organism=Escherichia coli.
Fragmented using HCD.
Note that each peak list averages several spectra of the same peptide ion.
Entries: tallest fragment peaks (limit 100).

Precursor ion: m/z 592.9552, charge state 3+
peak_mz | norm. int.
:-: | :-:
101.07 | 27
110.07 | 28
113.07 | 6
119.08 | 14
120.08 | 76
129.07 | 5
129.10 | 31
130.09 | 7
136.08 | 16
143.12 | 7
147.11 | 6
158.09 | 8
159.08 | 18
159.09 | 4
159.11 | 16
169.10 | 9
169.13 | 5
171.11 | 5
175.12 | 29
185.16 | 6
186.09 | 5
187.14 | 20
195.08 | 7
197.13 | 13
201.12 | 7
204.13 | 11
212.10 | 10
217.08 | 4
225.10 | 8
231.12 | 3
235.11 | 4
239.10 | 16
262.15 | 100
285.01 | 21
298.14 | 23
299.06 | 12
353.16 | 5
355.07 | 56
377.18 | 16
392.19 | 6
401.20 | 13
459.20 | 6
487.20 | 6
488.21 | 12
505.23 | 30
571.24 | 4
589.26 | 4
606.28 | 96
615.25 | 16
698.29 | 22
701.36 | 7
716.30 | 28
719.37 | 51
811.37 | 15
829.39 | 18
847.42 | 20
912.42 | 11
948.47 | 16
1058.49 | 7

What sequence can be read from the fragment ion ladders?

Precursor at m/z 592.9552 and 3+, hence neutral mass 1775.844 Da.

With water plus a proton (19.018) as the starting point, the y ladder from the C-terminus reads:
y1 175.12: +156.10 = R
y2 262.15: +87.03 = S
y3 377.18: +115.03 = D
y4 505.23: +128.05 = Q
y5 606.28: +101.05 = T
y6 719.37: +113.09 = L/I
y7 847.42: +128.05 = Q
y8 948.47: +101.05 = T
Last y ion to MH+: 828.38 = residues left unassigned

b fragments, read from the N-terminus, starting with one proton (1.007):
b ion 487.20: +486.19 = residues left unassigned
b ion 615.25: +128.05 = Q
b ion 716.30: +101.05 = T
b ion 829.39: +113.09 = L/I
b ion 1058.49: +229.10 = perhaps Q + T (order unknown)

Result: <gap 486.19>QTLTQLTQDSR, incomplete where a mass is shown. I and L are not distinguished.

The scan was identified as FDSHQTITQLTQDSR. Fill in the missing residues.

FDSH weighs 486.186, for the gap of 486.19.
Whole peptide: calculated 1775.844 Da, measured 1775.844.

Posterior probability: 99%
Interpreted peaks: 175.12 -> y1 +R | 262.15 -> y2 +S | 377.18 -> y3 +D | 505.23 -> y4 +Q | 606.28 -> y5 +T | 719.37 -> y6 +L | 847.42 -> y7 +Q | 948.47 -> y8 +T | 487.20 -> b4 | 615.25 -> b5 +Q | 716.30 -> b6 +T | 829.39 -> b7 +I | 1058.49 -> b9 +TQ | 158.09 -> y1-NH3 | 488.21 -> y4-NH3 | 589.26 -> y5-NH3 | 701.36 -> y6-H2O | 698.29 -> b6-H2O | 811.37 -> b7-H2O | 912.42 -> b8-H2O | 235.11 -> a2 | 459.20 -> a4 | 225.10 -> int. SH | 353.16 -> int. SHQ | 101.07 -> imm(Q) | 110.07 -> imm(H) | 120.08 -> imm(F)